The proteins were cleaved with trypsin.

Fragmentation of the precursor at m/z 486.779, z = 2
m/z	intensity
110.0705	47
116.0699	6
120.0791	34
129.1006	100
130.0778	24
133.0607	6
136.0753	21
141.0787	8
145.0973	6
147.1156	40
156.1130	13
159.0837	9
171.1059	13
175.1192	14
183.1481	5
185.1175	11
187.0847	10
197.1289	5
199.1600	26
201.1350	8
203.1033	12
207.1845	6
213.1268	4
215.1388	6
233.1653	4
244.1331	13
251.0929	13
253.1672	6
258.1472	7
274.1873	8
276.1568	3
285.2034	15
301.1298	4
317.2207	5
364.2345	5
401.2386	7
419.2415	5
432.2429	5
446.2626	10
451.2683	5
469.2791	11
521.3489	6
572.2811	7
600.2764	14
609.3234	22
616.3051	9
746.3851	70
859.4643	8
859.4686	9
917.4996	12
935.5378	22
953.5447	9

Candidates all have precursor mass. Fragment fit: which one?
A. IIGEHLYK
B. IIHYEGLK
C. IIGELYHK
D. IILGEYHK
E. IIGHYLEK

B fits best.

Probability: 99%
Peak identities:
- Imm-H, 110.0705
- Imm-Y, 136.0753
- y1, 147.1156
- y3, 317.2207
- b3, 364.2345
- y4, 446.2626
- y5, 609.3234
- y6, 746.3851
- y7, 859.4686